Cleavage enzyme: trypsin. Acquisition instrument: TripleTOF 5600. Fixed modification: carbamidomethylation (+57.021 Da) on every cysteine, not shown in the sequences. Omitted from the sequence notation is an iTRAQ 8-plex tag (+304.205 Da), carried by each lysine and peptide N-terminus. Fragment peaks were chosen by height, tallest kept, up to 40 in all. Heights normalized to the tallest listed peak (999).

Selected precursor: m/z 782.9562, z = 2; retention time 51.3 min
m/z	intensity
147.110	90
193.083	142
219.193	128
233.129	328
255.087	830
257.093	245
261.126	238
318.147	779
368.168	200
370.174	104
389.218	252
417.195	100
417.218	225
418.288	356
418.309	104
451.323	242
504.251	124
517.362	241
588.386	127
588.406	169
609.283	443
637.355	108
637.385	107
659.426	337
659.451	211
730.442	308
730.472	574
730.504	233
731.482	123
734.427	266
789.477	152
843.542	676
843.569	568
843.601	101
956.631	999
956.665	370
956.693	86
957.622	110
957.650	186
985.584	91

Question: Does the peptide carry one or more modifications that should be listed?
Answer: No modifications to list.

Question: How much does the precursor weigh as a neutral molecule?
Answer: M = (m/z − 1.00728) × 2 = 1563.898 Da.

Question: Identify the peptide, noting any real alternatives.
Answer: IVAAALLPYGVSS
Conf.: confident, 99%

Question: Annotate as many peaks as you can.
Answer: 193.08 y2, 609.28 y6, 517.36 b2, 588.41 b3, 659.45 b4, 730.47 b5, 843.57 b6, 956.63 b7, 318.15 internal PYG, 731.48 b5+i

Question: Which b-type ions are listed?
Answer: b2, b3, b4, b5, b6 and b7.

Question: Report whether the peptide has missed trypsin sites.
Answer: Zero missed sites.